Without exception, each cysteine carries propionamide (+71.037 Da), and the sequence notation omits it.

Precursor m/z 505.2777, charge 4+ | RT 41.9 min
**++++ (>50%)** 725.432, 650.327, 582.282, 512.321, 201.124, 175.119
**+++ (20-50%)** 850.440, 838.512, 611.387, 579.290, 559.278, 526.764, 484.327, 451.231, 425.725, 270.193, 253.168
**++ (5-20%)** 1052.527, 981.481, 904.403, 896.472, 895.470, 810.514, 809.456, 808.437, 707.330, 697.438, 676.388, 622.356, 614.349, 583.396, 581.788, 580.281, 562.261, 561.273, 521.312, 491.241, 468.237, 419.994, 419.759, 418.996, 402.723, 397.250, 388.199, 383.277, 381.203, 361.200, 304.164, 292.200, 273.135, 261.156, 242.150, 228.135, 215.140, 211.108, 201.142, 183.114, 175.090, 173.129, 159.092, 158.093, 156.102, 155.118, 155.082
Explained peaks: y1+ = 175.119; y2+ = 304.164; y3+ = 451.231; y4+ = 579.290; y5+ = 650.327; y6+ = 850.440; y6++ = 425.725; y7+ = 981.481; y7++ = 491.241; y8+ = 1052.527; y8++ = 526.764; b2+ = 270.193; b3+ = 383.277; b4+ = 512.321; b5+ = 611.387; b6+ = 725.432; b7+ = 838.512; b7++ = 419.759; y1-NH3+ = 158.093; y4-H2O+ = 561.273; y4-NH3+ = 562.261; y9-H2O++ = 581.788; y9-NH3++ = 582.282; b2-NH3+ = 253.168; a4+ = 484.327; a5+ = 583.396; a6+ = 697.438; NL internal = 228.135; LQ internal = 242.150
ID: LRLEVNLQAMK[+72.0211]AQFER
Chance of being right: 75%

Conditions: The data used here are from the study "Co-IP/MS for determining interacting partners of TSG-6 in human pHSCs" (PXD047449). The analysed material came from Homo sapiens. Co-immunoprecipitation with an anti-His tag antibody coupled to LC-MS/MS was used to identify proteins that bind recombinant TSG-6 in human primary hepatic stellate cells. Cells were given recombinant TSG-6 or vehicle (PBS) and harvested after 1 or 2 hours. Recorded for this sample: material: primary hepatic stellate cells; treatment: vehicle (PBS); time: 1 h; extract: anti-His tag co-immunoprecipitation. Proteins were proteolysed with trypsin. For these measurements the instrument was Orbitrap Fusion and fragmentation was done by HCD.